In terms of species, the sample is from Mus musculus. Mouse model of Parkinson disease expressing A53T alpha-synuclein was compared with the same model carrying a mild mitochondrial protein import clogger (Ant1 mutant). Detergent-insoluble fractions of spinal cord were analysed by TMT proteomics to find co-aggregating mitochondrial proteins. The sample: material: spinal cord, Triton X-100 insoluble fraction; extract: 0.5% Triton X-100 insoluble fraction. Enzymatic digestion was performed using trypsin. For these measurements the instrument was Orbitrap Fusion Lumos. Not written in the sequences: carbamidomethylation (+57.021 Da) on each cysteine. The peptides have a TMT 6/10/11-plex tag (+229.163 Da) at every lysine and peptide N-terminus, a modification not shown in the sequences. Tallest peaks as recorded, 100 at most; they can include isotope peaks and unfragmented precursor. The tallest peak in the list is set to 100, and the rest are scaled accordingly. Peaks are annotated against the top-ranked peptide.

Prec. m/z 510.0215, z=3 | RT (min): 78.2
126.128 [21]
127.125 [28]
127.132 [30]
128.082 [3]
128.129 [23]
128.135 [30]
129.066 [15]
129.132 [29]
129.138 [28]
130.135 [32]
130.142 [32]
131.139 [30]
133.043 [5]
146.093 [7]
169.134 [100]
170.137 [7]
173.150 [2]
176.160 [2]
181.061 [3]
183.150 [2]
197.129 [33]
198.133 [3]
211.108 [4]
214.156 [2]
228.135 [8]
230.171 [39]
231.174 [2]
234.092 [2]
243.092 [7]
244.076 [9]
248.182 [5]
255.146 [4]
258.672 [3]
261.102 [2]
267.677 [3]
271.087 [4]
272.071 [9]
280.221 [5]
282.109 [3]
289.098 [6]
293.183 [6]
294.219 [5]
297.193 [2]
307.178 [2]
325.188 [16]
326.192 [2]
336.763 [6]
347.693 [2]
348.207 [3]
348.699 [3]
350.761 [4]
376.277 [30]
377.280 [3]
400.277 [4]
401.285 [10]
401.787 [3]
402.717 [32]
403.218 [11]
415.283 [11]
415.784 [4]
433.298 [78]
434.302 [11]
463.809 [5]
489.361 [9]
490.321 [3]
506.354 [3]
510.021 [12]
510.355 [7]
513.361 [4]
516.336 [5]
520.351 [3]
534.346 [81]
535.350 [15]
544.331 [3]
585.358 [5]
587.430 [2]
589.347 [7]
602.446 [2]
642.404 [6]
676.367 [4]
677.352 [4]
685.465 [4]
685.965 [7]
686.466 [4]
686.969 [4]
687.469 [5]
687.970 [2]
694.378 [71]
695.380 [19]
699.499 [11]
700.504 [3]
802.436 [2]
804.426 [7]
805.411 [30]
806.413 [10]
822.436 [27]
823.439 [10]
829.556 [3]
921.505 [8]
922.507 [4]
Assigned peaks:
126.13  reporter
127.13  reporter
127.13  reporter
128.13  reporter
128.14  reporter
129.13  reporter
129.14  reporter
130.14  reporter
130.14  reporter
131.14  reporter
230.17  intact tag
231.17  intact tag isotope
294.22  b1++
350.76  b2++
376.28  y1+
377.28  y1+ isotope
415.28  b3++
415.78  b3++ isotope
463.81  b4++
489.36  y2+
510.02  precursor+++
510.36  precursor+++ isotope
520.35  b5++
587.43  b1+
602.45  y3+
699.50  y4+
700.50  y4+ isotope
829.56  b3+
Best candidate: KLEPILK - 90%
Mods: only the fixed ones
Molecular formula: C64[13C]12H133N12[15N]3O16
Calculated monoisotopic mass: 1527.0368 Da
Mass error: +3.8 ppm
Backbone bonds with an ion: 6 of 6